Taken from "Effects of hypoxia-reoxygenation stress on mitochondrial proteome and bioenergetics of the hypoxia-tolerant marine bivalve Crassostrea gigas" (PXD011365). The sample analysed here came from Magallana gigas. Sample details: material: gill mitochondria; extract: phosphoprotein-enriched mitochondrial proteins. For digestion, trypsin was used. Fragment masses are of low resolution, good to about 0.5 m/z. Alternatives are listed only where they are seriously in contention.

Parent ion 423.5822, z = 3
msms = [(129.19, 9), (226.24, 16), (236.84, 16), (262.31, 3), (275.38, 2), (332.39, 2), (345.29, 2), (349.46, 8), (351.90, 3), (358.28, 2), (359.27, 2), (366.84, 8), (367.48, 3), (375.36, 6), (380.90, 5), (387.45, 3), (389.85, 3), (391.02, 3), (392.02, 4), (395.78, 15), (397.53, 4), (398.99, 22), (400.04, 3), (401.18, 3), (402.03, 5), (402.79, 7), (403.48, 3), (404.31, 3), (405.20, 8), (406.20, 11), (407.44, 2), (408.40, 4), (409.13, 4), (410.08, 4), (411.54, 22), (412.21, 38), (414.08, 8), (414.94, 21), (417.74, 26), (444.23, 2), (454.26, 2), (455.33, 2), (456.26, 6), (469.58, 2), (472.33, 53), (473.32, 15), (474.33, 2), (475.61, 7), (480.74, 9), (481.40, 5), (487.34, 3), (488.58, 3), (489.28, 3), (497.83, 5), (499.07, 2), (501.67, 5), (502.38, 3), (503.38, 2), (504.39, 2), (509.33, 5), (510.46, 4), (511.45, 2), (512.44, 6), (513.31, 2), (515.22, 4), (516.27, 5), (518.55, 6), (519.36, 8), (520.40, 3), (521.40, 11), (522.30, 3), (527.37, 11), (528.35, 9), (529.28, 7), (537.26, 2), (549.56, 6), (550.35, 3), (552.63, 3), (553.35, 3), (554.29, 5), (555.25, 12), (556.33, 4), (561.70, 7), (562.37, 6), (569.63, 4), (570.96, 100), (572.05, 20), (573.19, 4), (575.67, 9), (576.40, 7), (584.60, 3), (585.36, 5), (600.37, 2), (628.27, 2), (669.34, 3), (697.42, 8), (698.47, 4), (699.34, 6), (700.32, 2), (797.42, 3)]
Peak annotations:
472.33 → y4
236.84 → y4^2+
600.37 → y5
697.42 → y6
349.46 → y6^2+
398.99 → y7^2+
527.37 → y9^2+
570.96 → y10^2+
669.34 → b6
797.42 → b7
417.74 → precursor-H2O^3+
698.47 → y6 M+1
Best match: KSQEVPKPISR - confident
Formula: C55H97N17O17
Precursor mass error: -0.1 ppm
Bond coverage: 6 of 10
Source protein: LIM domain and actin-binding protein 1 (CGI_10012729, K1QT91)
Position in protein: 1175-1185
Species: Magallana gigas
Measured neutral mass: 1267.725 Da
Order not shown by the fragments: Q3-E4, P8-R11